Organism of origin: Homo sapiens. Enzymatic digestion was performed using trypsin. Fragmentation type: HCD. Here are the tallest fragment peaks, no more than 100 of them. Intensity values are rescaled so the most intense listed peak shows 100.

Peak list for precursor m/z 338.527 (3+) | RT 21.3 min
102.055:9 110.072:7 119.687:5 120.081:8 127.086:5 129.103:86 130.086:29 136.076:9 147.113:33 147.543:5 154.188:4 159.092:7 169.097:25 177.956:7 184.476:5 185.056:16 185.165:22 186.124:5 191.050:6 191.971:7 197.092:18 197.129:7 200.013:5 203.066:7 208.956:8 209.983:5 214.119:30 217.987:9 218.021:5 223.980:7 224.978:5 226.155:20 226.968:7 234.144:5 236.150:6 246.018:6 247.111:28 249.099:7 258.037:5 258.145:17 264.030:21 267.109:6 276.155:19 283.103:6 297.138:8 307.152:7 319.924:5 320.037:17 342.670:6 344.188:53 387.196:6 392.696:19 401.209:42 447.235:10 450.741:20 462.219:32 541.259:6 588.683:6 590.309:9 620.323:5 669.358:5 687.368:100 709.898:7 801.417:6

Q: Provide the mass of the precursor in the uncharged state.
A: 1012.559 Da, calculated as (m/z − 1.00728) × 3.

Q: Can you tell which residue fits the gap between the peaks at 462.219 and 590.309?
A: The interval measures 128.090 and matches lysine (K), residue mass 128.095.

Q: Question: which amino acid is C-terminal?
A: Lysine, K.

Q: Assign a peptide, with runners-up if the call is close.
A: IVNPKGEEK (prob. 0.99)

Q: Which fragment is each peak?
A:
y6 687.368
y1-H2O 129.103
y6²⁺ 344.188
y7²⁺ 401.209
y1 147.113
y4 462.219
internal VN 214.119
y1-NH3 130.086
a2 185.165
internal PK 226.155
y8²⁺ 450.741
y7-NH3²⁺ 392.696
y2 276.155
y2-H2O 258.145
y5 590.309
Imm-E 102.055
internal PKGEE 541.259
y7 801.417
y6-H2O 669.358
internal KG 186.124

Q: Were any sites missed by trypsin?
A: After K5; 1 in total.

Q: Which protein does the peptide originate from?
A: Proteasome activator complex subunit 2 (PSME2, Q9UL46), residues 227 to 235.

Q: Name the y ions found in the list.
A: y1, y2, y4, y5, y6, y7 and y8.

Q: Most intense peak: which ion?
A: The peak at m/z 687.368 comes from y6, that is, the last 6 residues (PKGEEK), charge 1+.